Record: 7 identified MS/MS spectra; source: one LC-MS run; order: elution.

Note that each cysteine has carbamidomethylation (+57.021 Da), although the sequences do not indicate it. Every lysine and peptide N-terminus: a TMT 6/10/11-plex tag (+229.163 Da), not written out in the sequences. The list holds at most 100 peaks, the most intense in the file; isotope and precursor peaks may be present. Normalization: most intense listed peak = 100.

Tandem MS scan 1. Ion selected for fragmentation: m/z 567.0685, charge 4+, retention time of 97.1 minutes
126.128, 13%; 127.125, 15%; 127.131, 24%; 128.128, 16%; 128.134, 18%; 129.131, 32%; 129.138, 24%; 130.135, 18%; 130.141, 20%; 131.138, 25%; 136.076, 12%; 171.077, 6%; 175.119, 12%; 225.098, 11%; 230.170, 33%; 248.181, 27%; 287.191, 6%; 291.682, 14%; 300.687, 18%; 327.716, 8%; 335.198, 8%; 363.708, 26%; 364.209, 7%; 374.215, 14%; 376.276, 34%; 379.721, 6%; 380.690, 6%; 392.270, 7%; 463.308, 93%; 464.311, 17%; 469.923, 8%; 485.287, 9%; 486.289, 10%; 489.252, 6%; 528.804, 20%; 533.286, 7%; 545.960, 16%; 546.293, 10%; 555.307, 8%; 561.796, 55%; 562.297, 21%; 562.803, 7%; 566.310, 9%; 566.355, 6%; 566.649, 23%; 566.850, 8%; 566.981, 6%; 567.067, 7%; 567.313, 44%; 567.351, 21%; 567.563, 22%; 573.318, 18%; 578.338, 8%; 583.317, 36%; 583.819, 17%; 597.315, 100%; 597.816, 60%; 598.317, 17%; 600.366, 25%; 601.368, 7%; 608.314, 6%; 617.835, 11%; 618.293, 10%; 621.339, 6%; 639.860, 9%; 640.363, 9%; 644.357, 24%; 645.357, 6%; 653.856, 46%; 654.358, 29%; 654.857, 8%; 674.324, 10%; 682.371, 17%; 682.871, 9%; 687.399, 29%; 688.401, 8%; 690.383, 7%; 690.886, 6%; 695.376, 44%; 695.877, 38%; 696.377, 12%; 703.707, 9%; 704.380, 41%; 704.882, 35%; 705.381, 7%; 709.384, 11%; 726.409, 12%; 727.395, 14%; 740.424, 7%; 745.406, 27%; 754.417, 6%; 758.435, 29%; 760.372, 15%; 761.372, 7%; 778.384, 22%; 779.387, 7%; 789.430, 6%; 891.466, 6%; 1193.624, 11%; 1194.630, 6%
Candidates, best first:
  GPARDPGGGAGAITVASHSK with an M+1 precursor [0.99]
Peaks accounted for: 597.32 b12²⁺; 463.31 y2; 597.82 b12²⁺ isotope; 561.80 b11²⁺; 653.86 b13²⁺; 695.38 b14-H2O²⁺; 704.38 b14²⁺; 695.88 b14-H2O²⁺ isotope; 704.88 b14²⁺ isotope; 376.28 y1; 230.17 intact tag; 129.13 tag reporter; 654.36 b13²⁺ isotope; 687.40 y4; 758.44 y5; 745.41 b15-NH3²⁺; 363.71 b5²⁺; 131.14 tag reporter; 600.37 y3; 129.14 tag reporter; 127.13 tag reporter; 562.30 b11²⁺ isotope; 130.14 tag reporter; 128.13 tag reporter; 300.69 y3²⁺; 130.14 tag reporter; 598.32 b12²⁺ 2nd isotope; 464.31 y2 isotope; 128.13 tag reporter; 127.13 tag reporter; 291.68 y3-H2O²⁺; 126.13 tag reporter; 696.38 b14-H2O²⁺ 2nd isotope; 726.41 b5; 225.10 int(SH); 1193.62 b12; 709.38 b5-NH3; 688.40 y4 isotope; 654.86 b13²⁺ 2nd isotope; 335.20 y4-H2O²⁺; 705.38 b14²⁺ 2nd isotope; 533.29 b10²⁺; 562.80 b11²⁺ 2nd isotope; 740.42 y5-H2O; 364.21 b5²⁺ isotope; 601.37 y3 isotope; 1194.63 b12 isotope; 789.43 b16²⁺; 287.19 b1; 379.72 y5²⁺; 489.25 b9-NH3²⁺

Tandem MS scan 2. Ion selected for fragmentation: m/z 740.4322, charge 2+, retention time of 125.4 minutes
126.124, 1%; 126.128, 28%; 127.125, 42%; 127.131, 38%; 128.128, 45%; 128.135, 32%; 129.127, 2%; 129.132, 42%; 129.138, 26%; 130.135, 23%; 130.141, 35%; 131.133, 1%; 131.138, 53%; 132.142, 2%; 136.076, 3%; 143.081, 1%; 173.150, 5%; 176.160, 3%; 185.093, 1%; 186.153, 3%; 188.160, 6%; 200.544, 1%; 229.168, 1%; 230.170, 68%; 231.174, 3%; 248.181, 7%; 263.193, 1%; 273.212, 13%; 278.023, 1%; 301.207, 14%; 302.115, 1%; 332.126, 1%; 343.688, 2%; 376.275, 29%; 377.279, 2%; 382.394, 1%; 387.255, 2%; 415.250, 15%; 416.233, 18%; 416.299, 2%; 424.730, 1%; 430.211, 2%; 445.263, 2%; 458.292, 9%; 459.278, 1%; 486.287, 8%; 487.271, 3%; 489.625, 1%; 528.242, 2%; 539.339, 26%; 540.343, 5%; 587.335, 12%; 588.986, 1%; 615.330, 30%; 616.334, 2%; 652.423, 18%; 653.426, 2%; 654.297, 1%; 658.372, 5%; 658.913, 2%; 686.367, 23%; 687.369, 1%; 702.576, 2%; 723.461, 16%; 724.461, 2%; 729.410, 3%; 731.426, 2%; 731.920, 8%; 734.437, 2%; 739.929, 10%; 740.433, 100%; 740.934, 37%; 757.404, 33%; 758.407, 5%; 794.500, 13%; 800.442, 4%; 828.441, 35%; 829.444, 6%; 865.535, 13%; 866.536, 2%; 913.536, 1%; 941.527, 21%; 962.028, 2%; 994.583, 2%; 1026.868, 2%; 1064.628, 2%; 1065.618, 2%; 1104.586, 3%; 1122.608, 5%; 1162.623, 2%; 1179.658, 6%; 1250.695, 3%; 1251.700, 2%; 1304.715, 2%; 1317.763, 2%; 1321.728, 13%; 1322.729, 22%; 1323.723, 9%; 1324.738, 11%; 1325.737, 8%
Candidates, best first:
  ANAQ(+0.98)AAALYK [0.90]
  AN(+0.98)AQAAALYK [0.10]
Peaks accounted for for the first candidate: 740.43 prec²⁺; 230.17 intact tag; 131.14 tag reporter; 128.13 tag reporter; 129.13 tag reporter; 127.13 tag reporter; 127.13 tag reporter; 740.93 prec²⁺ isotope; 828.44 b7; 130.14 tag reporter; 757.40 b6; 128.14 tag reporter; 615.33 b4; 376.28 y1; 126.13 tag reporter; 129.14 tag reporter; 539.34 y2; 686.37 b5; 130.14 tag reporter; 941.53 b8; 652.42 y3; 723.46 y4; 415.25 b2; 301.21 b1; 273.21 a1; 865.54 y6; 794.50 y5; 587.34 a4; 458.29 a3; 731.92 prec-NH3²⁺; 486.29 b3; 829.44 b7 isotope; 1179.66 y9; 540.34 y2 isotope; 658.37 a5; 758.41 b6 isotope; 800.44 a7; 729.41 a6; 1104.59 b9; 136.08 imm(Y); 231.17 intact tag isotope; 616.33 b4 isotope; 653.43 y3 isotope; 1065.62 y8; 724.46 y4 isotope; 866.54 y6 isotope; 994.58 y7; 731.43 prec-H2O²⁺; 377.28 y1 isotope; 129.13 tag reporter; 387.26 a2; 132.14 tag reporter isotope; 1162.62 y9-NH3; 687.37 b5 isotope; 126.12 tag reporter; 913.54 a8; 143.08 int(AA); 131.13 tag reporter

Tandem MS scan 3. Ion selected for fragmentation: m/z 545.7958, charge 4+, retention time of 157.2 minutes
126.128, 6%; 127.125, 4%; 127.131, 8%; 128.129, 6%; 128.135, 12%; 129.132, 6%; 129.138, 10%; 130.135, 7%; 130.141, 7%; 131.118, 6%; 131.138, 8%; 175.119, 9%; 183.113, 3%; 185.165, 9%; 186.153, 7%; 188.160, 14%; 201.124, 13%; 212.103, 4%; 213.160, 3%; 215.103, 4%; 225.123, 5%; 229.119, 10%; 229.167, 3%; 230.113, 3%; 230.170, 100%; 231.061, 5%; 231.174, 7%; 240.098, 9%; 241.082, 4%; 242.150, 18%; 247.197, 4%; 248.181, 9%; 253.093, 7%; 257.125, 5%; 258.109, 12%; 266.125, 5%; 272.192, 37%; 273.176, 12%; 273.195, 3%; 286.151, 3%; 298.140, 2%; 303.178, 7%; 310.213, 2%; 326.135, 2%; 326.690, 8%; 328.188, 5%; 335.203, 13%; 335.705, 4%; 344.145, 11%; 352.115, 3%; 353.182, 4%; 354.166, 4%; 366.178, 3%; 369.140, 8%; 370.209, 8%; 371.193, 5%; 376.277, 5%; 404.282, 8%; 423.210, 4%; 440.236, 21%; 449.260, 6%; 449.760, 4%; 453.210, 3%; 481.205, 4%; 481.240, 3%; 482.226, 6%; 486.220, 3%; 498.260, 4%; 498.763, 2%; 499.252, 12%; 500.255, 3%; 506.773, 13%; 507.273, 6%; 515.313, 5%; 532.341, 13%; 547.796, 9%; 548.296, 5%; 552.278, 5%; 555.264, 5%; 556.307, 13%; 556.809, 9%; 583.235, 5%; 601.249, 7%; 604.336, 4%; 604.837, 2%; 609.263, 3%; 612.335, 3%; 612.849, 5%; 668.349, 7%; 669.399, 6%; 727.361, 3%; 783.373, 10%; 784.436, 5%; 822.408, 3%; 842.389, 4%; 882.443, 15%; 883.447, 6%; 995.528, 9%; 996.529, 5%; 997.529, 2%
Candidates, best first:
  LQQELDDLLVDLDHQR with an M+1 precursor [0.99]
Peaks accounted for: 230.17 intact tag; 440.24 y3; 882.44 y7; 128.14 tag reporter; 129.14 tag reporter; 783.37 y6; 175.12 y1; 995.53 y8; 127.13 tag reporter; 131.14 tag reporter; 370.21 y9³⁺; 231.17 intact tag isotope; 130.14 tag reporter; 303.18 y2; 130.14 tag reporter; 668.35 y5; 883.45 y7 isotope; 128.13 tag reporter; 129.13 tag reporter; 126.13 tag reporter; 996.53 y8 isotope; 555.26 y4; 127.13 tag reporter; 423.21 y3-NH3; 286.15 y2-NH3; 997.53 y8 2nd isotope

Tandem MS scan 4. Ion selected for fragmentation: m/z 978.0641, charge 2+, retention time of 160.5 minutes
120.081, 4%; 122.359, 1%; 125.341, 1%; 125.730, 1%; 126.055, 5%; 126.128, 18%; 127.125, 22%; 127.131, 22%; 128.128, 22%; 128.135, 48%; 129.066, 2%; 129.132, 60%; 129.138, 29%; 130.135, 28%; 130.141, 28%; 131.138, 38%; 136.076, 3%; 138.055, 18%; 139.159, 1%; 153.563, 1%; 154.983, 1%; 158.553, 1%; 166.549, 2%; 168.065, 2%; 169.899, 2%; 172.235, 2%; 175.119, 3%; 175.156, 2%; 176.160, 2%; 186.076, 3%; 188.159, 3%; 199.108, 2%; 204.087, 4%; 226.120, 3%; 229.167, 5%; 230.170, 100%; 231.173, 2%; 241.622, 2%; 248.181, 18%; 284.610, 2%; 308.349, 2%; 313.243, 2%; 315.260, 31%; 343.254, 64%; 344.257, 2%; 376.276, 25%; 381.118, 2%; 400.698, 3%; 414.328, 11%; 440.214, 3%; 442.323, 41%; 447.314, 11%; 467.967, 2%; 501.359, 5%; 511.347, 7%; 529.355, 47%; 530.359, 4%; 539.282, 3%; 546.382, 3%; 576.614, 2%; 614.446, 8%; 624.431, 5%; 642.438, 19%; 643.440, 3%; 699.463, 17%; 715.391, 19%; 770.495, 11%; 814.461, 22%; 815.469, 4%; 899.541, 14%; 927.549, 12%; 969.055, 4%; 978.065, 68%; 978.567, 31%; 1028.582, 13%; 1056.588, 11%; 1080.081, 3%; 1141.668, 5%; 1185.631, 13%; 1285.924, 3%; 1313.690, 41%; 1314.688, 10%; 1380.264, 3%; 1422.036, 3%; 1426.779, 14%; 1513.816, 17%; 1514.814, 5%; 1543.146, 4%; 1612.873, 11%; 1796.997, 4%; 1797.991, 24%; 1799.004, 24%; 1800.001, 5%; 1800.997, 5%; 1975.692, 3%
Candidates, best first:
  LVSIGAEEIVD(-18.01)GNAK [0.85]
  something unlisted [0.15]
Peaks accounted for: 230.17 intact tag; 978.07 prec²⁺; 343.25 b1; 129.13 tag reporter; 128.14 tag reporter; 529.36 b3; 442.32 b2; 1313.69 y11; 131.14 tag reporter; 315.26 a1; 978.57 prec²⁺ isotope; 129.14 tag reporter; 130.14 tag reporter; 130.14 tag reporter; 376.28 y1; 814.46 y6; 127.13 tag reporter; 127.13 tag reporter; 128.13 tag reporter; 642.44 b4; 715.39 y5; 126.13 tag reporter; 1513.82 y13; 699.46 b5; 1426.78 y12; 899.54 b7; 1028.58 b8; 1185.63 y9; 927.55 y7; 1056.59 y8; 770.50 b6; 1612.87 y14; 414.33 a2; 447.31 y2; 1314.69 y11 isotope; 614.45 a4; 511.35 b3-H2O; 1141.67 b9; 501.36 a3; 1514.81 y13 isotope; 624.43 b4-H2O; 815.47 y6 isotope; 969.06 prec-H2O²⁺; 530.36 b3 isotope; 643.44 b4 isotope; 344.26 b1 isotope; 231.17 intact tag isotope; 129.07 int(GA)

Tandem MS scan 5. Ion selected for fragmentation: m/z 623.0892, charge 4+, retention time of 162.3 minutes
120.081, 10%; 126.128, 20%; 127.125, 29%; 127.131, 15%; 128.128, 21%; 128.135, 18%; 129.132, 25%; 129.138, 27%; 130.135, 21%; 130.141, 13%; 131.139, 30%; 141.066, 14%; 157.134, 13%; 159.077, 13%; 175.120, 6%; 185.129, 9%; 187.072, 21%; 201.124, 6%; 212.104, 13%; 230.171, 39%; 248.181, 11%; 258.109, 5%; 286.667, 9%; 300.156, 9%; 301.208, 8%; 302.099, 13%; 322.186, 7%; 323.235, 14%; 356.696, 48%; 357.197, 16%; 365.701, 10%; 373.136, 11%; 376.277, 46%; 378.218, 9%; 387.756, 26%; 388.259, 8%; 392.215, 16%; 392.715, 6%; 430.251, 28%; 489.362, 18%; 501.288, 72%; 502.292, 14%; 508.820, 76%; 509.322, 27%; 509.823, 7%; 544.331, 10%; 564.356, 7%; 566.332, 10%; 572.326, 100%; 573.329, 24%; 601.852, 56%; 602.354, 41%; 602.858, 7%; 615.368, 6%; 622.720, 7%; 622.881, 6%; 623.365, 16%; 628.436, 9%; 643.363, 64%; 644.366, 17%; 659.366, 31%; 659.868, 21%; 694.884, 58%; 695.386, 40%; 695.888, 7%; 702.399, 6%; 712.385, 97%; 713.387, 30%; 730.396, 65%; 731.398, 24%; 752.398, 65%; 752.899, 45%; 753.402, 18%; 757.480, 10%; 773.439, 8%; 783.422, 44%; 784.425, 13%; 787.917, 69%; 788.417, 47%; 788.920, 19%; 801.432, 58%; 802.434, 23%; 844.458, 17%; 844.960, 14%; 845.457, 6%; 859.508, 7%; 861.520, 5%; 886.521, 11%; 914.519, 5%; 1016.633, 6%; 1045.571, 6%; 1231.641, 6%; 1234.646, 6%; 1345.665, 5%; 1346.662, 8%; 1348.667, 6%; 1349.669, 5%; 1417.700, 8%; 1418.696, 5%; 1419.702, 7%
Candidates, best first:
  AEAAASALADADADLEERLK with an M+1 precursor [0.99]
Peaks accounted for: 572.33 b4; 712.39 b6-H2O; 508.82 y6²⁺; 501.29 b3; 787.92 y12²⁺; 730.40 b6; 752.40 y11²⁺; 643.36 b5; 801.43 b7; 694.88 y10²⁺; 601.85 y8²⁺; 788.42 y12²⁺ isotope; 376.28 y1; 752.90 y11²⁺ isotope; 783.42 b7-H2O; 602.35 y8²⁺ isotope; 695.39 y10²⁺ isotope; 230.17 intact tag; 659.37 y9²⁺; 713.39 b6-H2O isotope; 131.14 tag reporter; 127.13 tag reporter; 430.25 b2; 129.14 tag reporter; 509.32 y6²⁺ isotope; 387.76 y4²⁺; 129.13 tag reporter; 731.40 b6 isotope; 573.33 b4 isotope; 802.43 b7 isotope; 659.87 y9²⁺ isotope; 187.07 int(AD); 128.13 tag reporter; 130.14 tag reporter; 126.13 tag reporter; 788.92 y12²⁺ 2nd isotope; 753.40 y11²⁺ 2nd isotope; 489.36 y2; 128.14 tag reporter; 644.37 b5 isotope; 844.46 y13²⁺; 127.13 tag reporter; 844.96 y13²⁺ isotope; 141.07 int(AS-H2O); 502.29 b3 isotope; 323.24 y3²⁺; 157.13 int(AL-CO); 159.08 int(AS); 302.10 int(DAD); 130.14 tag reporter; 784.43 b7-H2O isotope; 373.14 int(ADAD); 886.52 y5-NH3; 544.33 a4; 566.33 y7²⁺; 757.48 y4-NH3; 185.13 int(AL); 628.44 y3-NH3; 300.16 int(LAD); 388.26 y4²⁺ isotope; 301.21 b1; 773.44 a7; 695.89 y10²⁺ 2nd isotope; 602.86 y8²⁺ 2nd isotope; 509.82 y6²⁺ 2nd isotope; 615.37 a5; 845.46 y13²⁺ 2nd isotope; 1016.63 y6; 702.40 a6; 258.11 int(ADA); 914.52 b8

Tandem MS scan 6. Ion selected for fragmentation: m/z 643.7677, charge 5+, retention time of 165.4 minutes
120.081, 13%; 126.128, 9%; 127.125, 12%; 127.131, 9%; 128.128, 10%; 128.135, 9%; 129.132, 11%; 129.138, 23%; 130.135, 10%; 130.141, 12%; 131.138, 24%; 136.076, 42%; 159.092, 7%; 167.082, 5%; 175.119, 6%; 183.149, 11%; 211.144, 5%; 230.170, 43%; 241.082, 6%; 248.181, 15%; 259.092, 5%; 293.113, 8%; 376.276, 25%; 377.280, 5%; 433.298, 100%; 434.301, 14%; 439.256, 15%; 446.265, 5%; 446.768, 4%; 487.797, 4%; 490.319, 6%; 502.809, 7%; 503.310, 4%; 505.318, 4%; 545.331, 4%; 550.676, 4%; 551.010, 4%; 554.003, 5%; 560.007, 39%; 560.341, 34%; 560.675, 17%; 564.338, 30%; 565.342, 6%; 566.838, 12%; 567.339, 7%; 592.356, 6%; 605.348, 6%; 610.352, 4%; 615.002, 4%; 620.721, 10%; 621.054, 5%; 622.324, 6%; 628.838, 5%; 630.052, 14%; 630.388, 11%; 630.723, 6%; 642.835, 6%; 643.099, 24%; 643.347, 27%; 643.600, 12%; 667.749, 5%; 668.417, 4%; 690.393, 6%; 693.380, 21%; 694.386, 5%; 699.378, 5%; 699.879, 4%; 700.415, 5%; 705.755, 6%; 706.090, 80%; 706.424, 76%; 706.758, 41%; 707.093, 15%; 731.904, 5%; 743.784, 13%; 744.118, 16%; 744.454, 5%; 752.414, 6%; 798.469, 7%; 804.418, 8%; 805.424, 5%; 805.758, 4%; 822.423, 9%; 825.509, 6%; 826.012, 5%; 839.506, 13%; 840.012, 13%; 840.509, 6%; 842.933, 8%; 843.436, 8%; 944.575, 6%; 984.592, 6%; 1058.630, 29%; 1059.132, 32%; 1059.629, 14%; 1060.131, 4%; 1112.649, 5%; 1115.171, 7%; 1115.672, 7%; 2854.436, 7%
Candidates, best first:
  RIQTYLQSTKPIIDLYEEMGK with an M+1 precursor [0.99]
Peaks accounted for: 433.30 y2; 706.09 b14³⁺; 706.42 b14³⁺ isotope; 230.17 intact tag; 136.08 imm(Y); 706.76 b14³⁺ 2nd isotope; 560.01 b10³⁺; 560.34 b10³⁺ isotope; 1059.13 b14²⁺ isotope; 564.34 y3; 1058.63 b14²⁺; 376.28 y1; 131.14 tag reporter; 129.14 tag reporter; 693.38 y4; 560.68 b10³⁺ 2nd isotope; 744.12 b15³⁺ isotope; 439.26 int(PIID); 707.09 b14³⁺ 3rd isotope; 1059.63 b14²⁺ 2nd isotope; 434.30 y2 isotope; 630.05 b12³⁺; 840.01 b10²⁺ isotope; 743.78 b15³⁺; 839.51 b10²⁺; 127.13 tag reporter; 130.14 tag reporter; 566.84 b7²⁺; 630.39 b12³⁺ isotope; 129.13 tag reporter; 183.15 int(PI-CO); 130.14 tag reporter; 128.13 tag reporter; 128.14 tag reporter; 127.13 tag reporter; 126.13 tag reporter; 822.42 y5; 804.42 y5-H2O; 293.11 int(YE); 1115.67 b15²⁺ isotope; 567.34 b7²⁺ isotope; 502.81 b6²⁺; 1115.17 b15²⁺; 241.08 int(EE-H2O); 630.72 b12³⁺ 2nd isotope; 565.34 y3 isotope; 840.51 b10²⁺ 2nd isotope; 944.58 b12²⁺; 592.36 b11³⁺; 744.45 b15³⁺ 2nd isotope; 446.27 b5²⁺; 667.75 b13³⁺; 805.42 y5-H2O isotope; 259.09 int(EE); 377.28 y1 isotope; 694.39 y4 isotope; 211.14 int(PI); 610.35 b8²⁺; 446.77 b5²⁺ isotope; 1060.13 b14²⁺ 3rd isotope; 503.31 b6²⁺ isotope

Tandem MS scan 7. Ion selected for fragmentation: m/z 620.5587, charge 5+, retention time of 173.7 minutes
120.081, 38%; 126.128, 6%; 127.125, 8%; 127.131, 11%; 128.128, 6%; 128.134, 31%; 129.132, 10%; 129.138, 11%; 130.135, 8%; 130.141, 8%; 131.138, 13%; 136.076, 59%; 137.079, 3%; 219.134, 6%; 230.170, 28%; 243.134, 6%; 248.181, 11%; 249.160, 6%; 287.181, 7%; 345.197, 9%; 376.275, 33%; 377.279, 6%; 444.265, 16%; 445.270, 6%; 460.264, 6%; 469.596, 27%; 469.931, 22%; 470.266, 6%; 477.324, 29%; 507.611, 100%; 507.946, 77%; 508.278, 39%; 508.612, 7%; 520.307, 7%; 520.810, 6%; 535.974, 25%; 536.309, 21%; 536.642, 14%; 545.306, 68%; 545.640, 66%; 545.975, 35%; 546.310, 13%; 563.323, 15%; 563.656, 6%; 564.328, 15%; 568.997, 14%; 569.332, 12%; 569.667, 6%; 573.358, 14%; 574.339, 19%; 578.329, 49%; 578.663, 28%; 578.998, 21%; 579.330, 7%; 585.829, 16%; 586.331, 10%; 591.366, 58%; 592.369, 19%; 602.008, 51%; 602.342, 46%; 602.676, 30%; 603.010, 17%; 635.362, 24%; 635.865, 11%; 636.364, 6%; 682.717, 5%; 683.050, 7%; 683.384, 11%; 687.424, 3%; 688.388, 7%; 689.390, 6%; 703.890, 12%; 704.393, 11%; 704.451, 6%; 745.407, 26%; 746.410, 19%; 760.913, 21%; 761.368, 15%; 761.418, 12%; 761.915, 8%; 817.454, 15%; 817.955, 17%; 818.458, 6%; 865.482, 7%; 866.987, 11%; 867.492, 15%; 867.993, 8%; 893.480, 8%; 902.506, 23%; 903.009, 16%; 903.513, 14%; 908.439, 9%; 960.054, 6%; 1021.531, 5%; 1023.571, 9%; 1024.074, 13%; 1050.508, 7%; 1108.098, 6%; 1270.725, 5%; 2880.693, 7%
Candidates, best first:
  RLPVTNEMVHNLVAIELAYINTK with an M+2 precursor [0.99]
Peaks accounted for: 507.61 b11³⁺; 507.95 b11³⁺ isotope; 545.31 b12³⁺; 545.64 b12³⁺ isotope; 136.08 imm(Y); 591.37 y3; 602.01 b14³⁺; 578.33 b13³⁺; 602.34 b14³⁺ isotope; 508.28 b11³⁺ 2nd isotope; 545.98 b12³⁺ 2nd isotope; 376.28 y1; 128.13 tag reporter; 602.68 b14³⁺ 2nd isotope; 477.32 y2; 230.17 intact tag; 578.66 b13³⁺ isotope; 469.60 b10³⁺; 635.36 b9²⁺; 902.51 b14²⁺; 469.93 b10³⁺ isotope; 760.91 b11²⁺; 579.00 b13³⁺ 2nd isotope; 574.34 y3-NH3; 592.37 y3 isotope; 817.96 b12²⁺ isotope; 603.01 b14³⁺ 3rd isotope; 585.83 b8²⁺; 903.01 b14²⁺ isotope; 867.49 b13²⁺ isotope; 817.45 b12²⁺; 903.51 b14²⁺ 2nd isotope; 573.36 y3-H2O; 546.31 b12³⁺ 3rd isotope; 131.14 tag reporter; 1024.07 b16²⁺ isotope; 703.89 b10²⁺; 761.42 b11²⁺ isotope; 127.13 tag reporter; 704.39 b10²⁺ isotope; 683.38 b16³⁺ 2nd isotope; 129.14 tag reporter; 866.99 b13²⁺; 635.87 b9²⁺ isotope; 129.13 tag reporter; 586.33 b8²⁺ isotope; 1023.57 b16²⁺; 130.14 tag reporter; 867.99 b13²⁺ 2nd isotope; 127.13 tag reporter; 130.14 tag reporter; 761.92 b11²⁺ 2nd isotope; 520.31 b7²⁺; 508.61 b11³⁺ 3rd isotope; 579.33 b13³⁺ 3rd isotope; 683.05 b16³⁺ isotope; 287.18 y3-H2O²⁺; 126.13 tag reporter; 520.81 b7²⁺ isotope; 470.27 b10³⁺ 2nd isotope; 636.36 b9²⁺ 2nd isotope; 377.28 y1 isotope; 818.46 b12²⁺ 2nd isotope; 243.13 int(IE); 128.13 tag reporter; 704.45 y4; 682.72 b16³⁺; 137.08 imm(Y) isotope; 687.42 y4-NH3

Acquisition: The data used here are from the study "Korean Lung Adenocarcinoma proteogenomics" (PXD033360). The sample was taken from Homo sapiens. Recorded for this sample: material: lung tissue; clinical group: never-smoker lung adenocarcinoma without EGFR or ALK alteration; extract: tryptic peptides, high-pH reversed-phase fraction, global proteome; fraction: 18. Digestion enzyme: trypsin. Fragmentation by HCD; spectra measured on Q Exactive.